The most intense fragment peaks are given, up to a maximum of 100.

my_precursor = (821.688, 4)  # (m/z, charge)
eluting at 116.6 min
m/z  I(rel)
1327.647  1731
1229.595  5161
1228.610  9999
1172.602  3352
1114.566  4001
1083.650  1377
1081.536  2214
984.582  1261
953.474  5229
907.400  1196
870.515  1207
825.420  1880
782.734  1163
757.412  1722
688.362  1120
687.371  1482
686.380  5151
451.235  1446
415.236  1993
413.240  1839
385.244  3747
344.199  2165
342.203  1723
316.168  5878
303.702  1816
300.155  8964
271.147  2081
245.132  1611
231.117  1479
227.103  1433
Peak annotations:
- 686.380: y7
- 757.412: y8 +A
- 870.515: y9 +I
- 1114.566: y11 +DE
- 1172.602: y21++
- 300.155: b3 +LAD
- 413.240: b4 +I
- 344.199: y4-H2O
- 385.244: a4
- 342.203: DII internal
Suggested sequence: LADIIMVLAPDEIQKDIYKDEIAPNLSAGK
Est. probability: 0.60
Probably co-isolated: LAMVFQQFNLFER (2+), giving b3 316.168, b4 415.236, y6 825.420, y8 1081.536, y9 1228.610

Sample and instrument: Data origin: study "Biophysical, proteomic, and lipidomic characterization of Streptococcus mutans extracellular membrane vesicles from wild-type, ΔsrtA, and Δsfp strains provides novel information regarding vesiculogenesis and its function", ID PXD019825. The biological source of the sample is Streptococcus mutans serotype C. Sample details: material: cytoplasmic membrane; medium: Terleckyj defined medium; genotype: sfp deletion. Proteolysis: trypsin. Measured on Q Exactive HF.